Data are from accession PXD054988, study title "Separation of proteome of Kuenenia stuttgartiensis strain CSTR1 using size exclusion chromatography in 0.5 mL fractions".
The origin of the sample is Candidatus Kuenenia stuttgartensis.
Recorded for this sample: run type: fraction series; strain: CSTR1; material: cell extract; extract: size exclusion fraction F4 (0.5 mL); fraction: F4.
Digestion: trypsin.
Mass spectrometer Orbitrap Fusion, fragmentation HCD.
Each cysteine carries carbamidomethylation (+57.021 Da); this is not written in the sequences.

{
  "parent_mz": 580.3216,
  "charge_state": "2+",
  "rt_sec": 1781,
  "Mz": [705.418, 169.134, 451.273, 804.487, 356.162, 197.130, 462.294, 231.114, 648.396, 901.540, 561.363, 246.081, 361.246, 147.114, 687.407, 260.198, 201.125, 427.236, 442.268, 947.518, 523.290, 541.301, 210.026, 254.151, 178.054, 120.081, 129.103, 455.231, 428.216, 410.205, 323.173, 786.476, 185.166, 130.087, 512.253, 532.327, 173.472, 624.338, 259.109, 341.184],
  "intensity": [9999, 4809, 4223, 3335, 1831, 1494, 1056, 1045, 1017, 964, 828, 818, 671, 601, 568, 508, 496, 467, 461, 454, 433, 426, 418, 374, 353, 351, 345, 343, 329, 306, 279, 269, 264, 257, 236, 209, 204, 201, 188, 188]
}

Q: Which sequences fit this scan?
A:
1. [Gln->pyro-Glu]-QFPVGSVTTLK, 99%

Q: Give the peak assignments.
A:
ion	m/z
y1	147.114
y2	260.198
y3	361.246
y4	462.294
y5	561.363
y6	648.396
y7	705.418
y8	804.487
y9	901.540
y9 2+	451.273
b2	259.109
b3	356.162
b4	455.231
b5	512.253
y1-H2O	129.103
y1-NH3	130.087
y7-H2O	687.407
y8-H2O	786.476
y9-H2O 2+	442.268
a2	231.114
a4	427.236
internal PV-CO	169.134
internal PV	197.130
internal VT	201.125
internal PVG	254.151
internal PVGS	341.184
internal PVGSVT	541.301
imm(F)	120.081

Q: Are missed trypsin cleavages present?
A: No site was missed.

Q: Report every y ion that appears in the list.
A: y1, y2, y3, y4, y5, y6, y7, y8 and y9.